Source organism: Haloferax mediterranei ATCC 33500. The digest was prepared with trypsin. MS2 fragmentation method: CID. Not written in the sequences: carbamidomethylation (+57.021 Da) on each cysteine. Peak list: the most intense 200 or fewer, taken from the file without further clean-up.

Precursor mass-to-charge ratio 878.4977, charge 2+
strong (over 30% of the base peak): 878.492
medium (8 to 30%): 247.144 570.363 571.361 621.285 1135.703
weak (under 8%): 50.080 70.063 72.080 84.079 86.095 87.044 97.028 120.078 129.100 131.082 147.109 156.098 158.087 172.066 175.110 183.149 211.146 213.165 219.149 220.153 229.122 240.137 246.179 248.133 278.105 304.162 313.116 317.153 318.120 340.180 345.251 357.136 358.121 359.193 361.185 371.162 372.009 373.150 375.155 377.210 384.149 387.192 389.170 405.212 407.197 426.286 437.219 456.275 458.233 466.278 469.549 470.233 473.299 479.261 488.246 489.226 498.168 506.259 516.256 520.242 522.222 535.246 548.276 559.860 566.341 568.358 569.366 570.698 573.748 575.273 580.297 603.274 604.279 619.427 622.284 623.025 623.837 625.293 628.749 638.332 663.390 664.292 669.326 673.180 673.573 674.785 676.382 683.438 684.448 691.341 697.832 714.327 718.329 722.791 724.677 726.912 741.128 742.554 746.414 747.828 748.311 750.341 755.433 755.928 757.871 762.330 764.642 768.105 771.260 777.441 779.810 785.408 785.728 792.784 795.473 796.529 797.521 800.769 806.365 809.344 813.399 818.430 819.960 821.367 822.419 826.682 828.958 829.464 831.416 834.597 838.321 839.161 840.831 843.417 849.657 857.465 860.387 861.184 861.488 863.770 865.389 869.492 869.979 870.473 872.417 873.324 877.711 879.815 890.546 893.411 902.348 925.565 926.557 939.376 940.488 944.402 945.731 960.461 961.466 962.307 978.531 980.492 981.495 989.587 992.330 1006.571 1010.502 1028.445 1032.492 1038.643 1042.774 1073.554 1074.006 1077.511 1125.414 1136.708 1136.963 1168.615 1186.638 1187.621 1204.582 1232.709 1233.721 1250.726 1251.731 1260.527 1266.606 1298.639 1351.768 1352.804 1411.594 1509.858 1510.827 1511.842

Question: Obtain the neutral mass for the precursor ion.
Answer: The m/z less the proton mass (1.00728), all multiplied by 2, is 1754.981 Da.

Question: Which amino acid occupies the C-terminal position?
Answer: Lysine, written K.

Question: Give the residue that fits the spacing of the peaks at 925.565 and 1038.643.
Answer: Gap: 113.078 | Match: leucine or isoleucine (L/I) | Residue mass: 113.084

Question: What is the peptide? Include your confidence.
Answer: VFGTTDPLEIIPQVVK
Probability correct: 99%

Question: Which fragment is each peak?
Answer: 147.109 is y1 +K | 246.179 is y2 +V | 345.251 is y3 +V | 473.299 is y4 +Q | 570.363 is y5 +P | 683.438 is y6 +I | 796.529 is y7 +I | 925.565 is y8 +E | 1038.643 is y9 +L | 1135.703 is y10 +P | 568.358 is y10^2+ | 1250.726 is y11 +D | 1351.768 is y12 +T | 676.382 is y12^2+ | 726.912 is y13^2+ +T | 1509.858 is y14 +G | 755.433 is y14^2+ | 828.958 is y15^2+ +F | 247.144 is b2 +VF | 304.162 is b3 +G | 405.212 is b4 +T | 506.259 is b5 +T | 621.285 is b6 +D | 718.329 is b7 +P | 831.416 is b8 +L | 960.461 is b9 +E | 1073.554 is b10 +I | 1186.638 is b11 +I | 1510.827 is b14 +PQV | 456.275 is y4-NH3 | 1232.709 is y11-H2O | 1233.721 is y11-NH3 | 746.414 is y14-H2O^2+ | 819.960 is y15-H2O^2+ | 488.246 is b5-H2O | 603.274 is b6-H2O | 813.399 is b8-H2O | 1168.615 is b11-H2O | 219.149 is a2 | 869.492 is parent-H2O^2+ | 869.979 is parent-NH3^2+ | 878.492 is parent^2+ | 70.063 is immonium P | 72.080 is immonium V | 86.095 is immonium L/I | 120.078 is immonium F | 220.153 is a2 isotope | 604.279 is b6-H2O isotope | 622.284 is b6 isotope | 755.928 is y14^2+ isotope | 829.464 is y15^2+ isotope | 870.473 is parent-NH3^2+ isotope | 1136.708 is y10 isotope | 1251.731 is y11 isotope | 1511.842 is b14 isotope

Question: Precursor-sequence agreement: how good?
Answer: The computed m/z is 878.4982; the error is therefore -0.6 ppm.

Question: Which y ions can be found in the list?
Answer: y1, y2, y3, y4, y5, y6, y7, y8, y9, y10, y11, y12, y13, y14 and y15.

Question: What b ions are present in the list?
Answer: b2, b3, b4, b5, b6, b7, b8, b9, b10, b11 and b14.